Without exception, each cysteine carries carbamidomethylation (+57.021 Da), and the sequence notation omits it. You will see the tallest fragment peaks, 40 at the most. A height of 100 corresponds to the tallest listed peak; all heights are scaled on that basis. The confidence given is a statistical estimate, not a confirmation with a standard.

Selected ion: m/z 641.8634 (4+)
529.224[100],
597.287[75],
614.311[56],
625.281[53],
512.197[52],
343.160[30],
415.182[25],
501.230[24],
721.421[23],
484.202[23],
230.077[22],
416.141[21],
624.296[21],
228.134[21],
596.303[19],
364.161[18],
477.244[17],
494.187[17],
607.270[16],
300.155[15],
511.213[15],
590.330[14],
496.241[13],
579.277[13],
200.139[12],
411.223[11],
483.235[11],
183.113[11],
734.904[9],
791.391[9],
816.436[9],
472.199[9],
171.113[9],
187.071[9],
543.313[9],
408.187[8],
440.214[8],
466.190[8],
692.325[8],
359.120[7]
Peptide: FKESAEVIEKPPIYVLPEHILL
Probability correct: 0.60
Other candidates: another sequence or form (0.40)
Neutral mass: 2563.424 Da
Fragment assignments: b6 692.33, y6 721.42, b13^2 734.90, b7 791.39, b14^2 816.44

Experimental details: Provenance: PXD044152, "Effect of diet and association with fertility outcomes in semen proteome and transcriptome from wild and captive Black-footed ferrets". Sample: Mustela nigripes. Semen pellets lysed in RIPA buffer with protease/phosphatase inhibitors; S-Trap tryptic digestion; C18 nanoLC (60 min) on Orbitrap Exploris 480, data-dependent top-30 HCD acquisition; label-free quantification with MSFragger/IonQuant. Conditions of this sample: material: semen (pooled by diet group); method: C18 nanoLC 60 min, Orbitrap Exploris 480, data-dependent acquisition. The protease used was trypsin.